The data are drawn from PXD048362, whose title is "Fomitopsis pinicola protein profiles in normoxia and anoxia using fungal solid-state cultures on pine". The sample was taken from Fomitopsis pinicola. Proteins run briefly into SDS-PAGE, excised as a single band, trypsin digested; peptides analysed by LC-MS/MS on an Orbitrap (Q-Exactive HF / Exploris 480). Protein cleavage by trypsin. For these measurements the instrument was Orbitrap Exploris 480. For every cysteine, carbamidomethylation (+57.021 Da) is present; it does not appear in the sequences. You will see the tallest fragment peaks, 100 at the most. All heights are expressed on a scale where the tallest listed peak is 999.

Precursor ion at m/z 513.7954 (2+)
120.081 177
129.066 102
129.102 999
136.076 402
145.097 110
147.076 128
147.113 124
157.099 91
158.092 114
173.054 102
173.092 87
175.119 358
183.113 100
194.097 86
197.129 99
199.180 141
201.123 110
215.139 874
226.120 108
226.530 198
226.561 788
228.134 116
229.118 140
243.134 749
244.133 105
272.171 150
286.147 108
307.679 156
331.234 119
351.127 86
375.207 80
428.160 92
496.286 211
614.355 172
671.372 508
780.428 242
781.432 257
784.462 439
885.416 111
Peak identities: 129.102 = y1-18, 147.113 = y1, 201.123 = y2-17, 215.139 = a2, 226.120 = int. GPA, 243.134 = b2, 307.679 = y6(2+), 331.234 = y3, 614.355 = y6, 671.372 = y7, 784.462 = y8
Putative peptide: LEIGPADLAK
Confidence in the match: 0.50
Lower-ranked matches: LEIGPADIAK 0.50
The I/L forms fit the peaks equally well.
Neutral mass: 1025.576 Da